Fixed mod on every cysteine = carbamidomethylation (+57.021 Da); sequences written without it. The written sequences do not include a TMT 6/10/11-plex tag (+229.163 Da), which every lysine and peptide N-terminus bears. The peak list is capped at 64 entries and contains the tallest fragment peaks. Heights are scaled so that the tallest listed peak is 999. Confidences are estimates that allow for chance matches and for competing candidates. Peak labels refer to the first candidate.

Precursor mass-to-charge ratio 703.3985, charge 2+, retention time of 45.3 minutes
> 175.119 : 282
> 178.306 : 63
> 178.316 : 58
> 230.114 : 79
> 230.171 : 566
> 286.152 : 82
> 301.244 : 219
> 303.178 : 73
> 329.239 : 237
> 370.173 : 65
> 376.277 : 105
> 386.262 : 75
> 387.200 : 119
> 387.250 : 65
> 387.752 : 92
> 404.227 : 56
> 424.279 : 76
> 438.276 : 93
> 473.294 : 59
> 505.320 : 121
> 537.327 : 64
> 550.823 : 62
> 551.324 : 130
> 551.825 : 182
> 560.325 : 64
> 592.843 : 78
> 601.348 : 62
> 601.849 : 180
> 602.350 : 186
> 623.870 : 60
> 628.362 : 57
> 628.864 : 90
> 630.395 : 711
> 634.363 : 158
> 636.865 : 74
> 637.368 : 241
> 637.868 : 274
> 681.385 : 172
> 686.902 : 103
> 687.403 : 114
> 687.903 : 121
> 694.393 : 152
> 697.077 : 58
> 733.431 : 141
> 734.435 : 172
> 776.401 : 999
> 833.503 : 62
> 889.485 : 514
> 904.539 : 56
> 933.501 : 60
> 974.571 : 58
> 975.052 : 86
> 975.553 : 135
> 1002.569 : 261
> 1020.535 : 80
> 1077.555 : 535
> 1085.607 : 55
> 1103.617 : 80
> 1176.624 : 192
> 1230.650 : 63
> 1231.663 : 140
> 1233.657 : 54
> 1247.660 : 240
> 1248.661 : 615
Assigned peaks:
175.12  y1 +R
303.18  y2 +Q
404.23  y3 +T
630.40  y5 +LI
933.50  y8 +STD
1020.54  y9 +S
1077.56  y10 +G
329.24  b1 +V
386.26  b2 +G
473.29  b3 +S
560.33  b4 +S
776.40  b6 +TD
889.49  b7 +L
1002.57  b8 +I
1103.62  b9 +T
286.15  y2-NH3
387.20  y3-NH3
1085.61  b9-H2O
301.24  a1
974.57  a8
694.39  prec-H2O 2+
230.11  int. TQ
230.17  tag ion
Best candidate: VGSSTDLITQR, very strong, 99%
Modifications: only the fixed ones
Elemental formula: C56[13C]4H105N16[15N]O21
Monoisotopic mass: 1404.7775 Da
Matched intensity: 51%
Bond coverage: 9 of 10

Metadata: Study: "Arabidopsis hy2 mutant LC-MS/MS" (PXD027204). The sample originates from Arabidopsis thaliana. The sample: strain: Col-4; material: seedlings; genotype: wild type; medium: half-strength Murashige and Skoog, 1% sucrose, agar; fraction: 5. The protein sample was treated with trypsin for digestion. Instrument: Orbitrap Fusion Lumos, HCD.